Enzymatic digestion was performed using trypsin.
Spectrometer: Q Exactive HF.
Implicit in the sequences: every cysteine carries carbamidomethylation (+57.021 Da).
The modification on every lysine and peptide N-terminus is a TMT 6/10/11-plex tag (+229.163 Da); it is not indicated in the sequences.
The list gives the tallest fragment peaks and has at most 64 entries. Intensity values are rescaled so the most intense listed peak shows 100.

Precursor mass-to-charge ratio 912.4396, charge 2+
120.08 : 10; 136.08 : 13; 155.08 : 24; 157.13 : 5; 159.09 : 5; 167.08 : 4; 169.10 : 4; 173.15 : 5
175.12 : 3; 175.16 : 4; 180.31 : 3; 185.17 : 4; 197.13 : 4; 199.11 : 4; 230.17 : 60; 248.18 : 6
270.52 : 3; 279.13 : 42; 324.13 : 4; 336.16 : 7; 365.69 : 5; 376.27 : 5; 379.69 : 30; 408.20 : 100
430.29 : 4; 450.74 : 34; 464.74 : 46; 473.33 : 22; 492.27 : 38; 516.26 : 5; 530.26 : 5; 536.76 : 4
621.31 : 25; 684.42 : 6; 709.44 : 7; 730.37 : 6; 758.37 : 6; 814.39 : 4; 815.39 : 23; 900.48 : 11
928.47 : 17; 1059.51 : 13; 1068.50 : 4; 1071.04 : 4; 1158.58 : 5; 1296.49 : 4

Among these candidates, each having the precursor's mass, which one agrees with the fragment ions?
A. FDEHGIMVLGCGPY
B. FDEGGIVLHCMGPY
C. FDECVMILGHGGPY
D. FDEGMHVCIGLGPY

The answer is A. Matches (b and y ions) = 10 for A, 4 for B, 4 for C and 4 for D.

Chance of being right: 99%
Peak annotations: whole tag 230.17 | y2 279.13 | b2 492.27 | b3 621.31 | b5 815.39 | b6 928.47 | imm. Y 136.08 | b7 1059.51 | a6 900.48 | imm. F 120.08 | y3 336.16 | a4 730.37 | b4 758.37 | b7++ 530.26 | b8 1158.58 | int EHG 324.13